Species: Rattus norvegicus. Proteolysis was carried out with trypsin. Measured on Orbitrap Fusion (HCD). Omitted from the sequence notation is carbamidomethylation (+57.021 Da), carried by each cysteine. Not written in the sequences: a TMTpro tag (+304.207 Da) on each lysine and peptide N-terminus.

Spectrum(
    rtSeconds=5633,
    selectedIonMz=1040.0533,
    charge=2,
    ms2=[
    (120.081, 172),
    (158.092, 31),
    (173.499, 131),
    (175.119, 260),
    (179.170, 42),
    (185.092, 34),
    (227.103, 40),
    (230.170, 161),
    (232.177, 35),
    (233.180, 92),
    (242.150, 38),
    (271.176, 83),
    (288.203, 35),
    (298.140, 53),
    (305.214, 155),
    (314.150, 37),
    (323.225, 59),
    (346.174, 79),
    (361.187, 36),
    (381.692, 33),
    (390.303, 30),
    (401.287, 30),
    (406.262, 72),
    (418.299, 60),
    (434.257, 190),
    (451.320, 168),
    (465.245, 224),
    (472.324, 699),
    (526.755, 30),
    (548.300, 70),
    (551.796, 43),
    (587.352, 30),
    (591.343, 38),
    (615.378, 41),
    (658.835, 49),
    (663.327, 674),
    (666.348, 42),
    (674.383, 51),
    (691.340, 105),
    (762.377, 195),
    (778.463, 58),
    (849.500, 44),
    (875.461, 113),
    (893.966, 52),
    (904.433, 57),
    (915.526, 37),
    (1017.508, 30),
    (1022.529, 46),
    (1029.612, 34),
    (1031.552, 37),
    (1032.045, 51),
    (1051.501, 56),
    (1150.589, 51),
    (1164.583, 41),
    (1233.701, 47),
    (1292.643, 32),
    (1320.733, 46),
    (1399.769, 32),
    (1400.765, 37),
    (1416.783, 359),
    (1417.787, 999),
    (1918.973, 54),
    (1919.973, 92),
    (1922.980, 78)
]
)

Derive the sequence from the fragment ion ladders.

With m/z 1040.0533 and charge 2+, the precursor has a neutral mass of 2078.092 Da.

We read the y series from the C-terminus, starting from water plus a proton (19.018):
y1 175.119: +156.101 = R
y2 288.203: +113.084 = L/I
y3 401.287: +113.084 = L/I
y4 472.324: +71.037 = A
y5 587.352: +115.028 = D
y6 674.383: +87.031 = S
y8 915.526: +241.143 = a gap that may be L/I + Q (this step gives no order)
y 1416.783: +501.257 = an unread stretch
From: last y ion; to: whole peptide (MH+); difference: 662.32 = an unread stretch

b ions: N-terminus first, starting mass one proton (1.007):
b1 434.257: +433.250 = E with the terminal +304.21
b2 548.300: +114.043 = N
b3 663.327: +115.027 = D
b 904.433: +241.106 = an unread stretch
b 1051.501: +147.068 = F
b 1164.583: +113.082 = L/I
b 1292.643: +128.060 = Q

b 1292.643 plus y 674.383 differs from the neutral mass plus two protons by 113.08 = L/I

So far the sequence reads END{241.106}FLQLSDALLR, with masses in place of the unread parts. Read L as L or I.

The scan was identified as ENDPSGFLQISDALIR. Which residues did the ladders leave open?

PSG accounts for the 241.106 gap (calc. 241.106).
Total: 2078.097 Da calculated, 2078.092 Da from the precursor.

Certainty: 99%
Ions assigned: 120.081 imm F, 158.092 y1-NH3, 175.119 y1, 185.092 internal PS, 242.150 internal LQ, 271.176 y2-NH3, 288.203 y2, 305.214 cleaved tag, 401.287 y3, 406.262 a1, 434.257 b1, 472.324 y4, 548.300 b2, 587.352 y5, 663.327 b3, 674.383 y6, 904.433 b6, 915.526 y8, 1051.501 b7, 1164.583 b8, 1292.643 b9, 1399.769 y13-NH3, 1400.765 y13-NH3 iso1, 1416.783 y13